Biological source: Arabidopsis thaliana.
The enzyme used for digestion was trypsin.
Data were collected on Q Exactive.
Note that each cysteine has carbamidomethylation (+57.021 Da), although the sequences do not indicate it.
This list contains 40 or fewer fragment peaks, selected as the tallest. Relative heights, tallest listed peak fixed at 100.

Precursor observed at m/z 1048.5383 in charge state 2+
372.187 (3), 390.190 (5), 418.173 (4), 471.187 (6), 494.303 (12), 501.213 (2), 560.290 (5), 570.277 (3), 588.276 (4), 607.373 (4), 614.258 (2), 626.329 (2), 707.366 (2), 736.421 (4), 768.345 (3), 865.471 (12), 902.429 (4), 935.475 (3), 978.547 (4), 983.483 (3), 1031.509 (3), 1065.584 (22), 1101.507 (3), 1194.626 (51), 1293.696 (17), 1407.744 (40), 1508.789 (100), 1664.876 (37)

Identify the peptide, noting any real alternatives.
AVTCGVTNVESIEELSFIK (almost certain, 99%)

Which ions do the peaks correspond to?
494.30 y4 | 607.37 y5 | 736.42 y6 | 865.47 y7 | 978.55 y8 | 1065.58 y9 | 1194.63 y10 | 1293.70 y11 | 1407.74 y12 | 1508.79 y13 | 1664.88 y15 | 588.28 b6 | 902.43 b9 | 570.28 b6-H2O | 1101.51 b11-NH3 | 560.29 a6 | 372.19 internal-GVTN | 418.17 internal-VTCG

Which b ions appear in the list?
b6 and b9.

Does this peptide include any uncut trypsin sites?
No, none.

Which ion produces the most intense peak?
m/z: 1508.789 | Ion: y13 | Description: the last 13 residues (TNVESIEELSFIK), charge 1+

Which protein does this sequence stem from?
Aspartokinase 2, chloroplastic (AK2, O23653), residues 135 to 153; the same sequence is also encoded elsewhere (other genes: 3).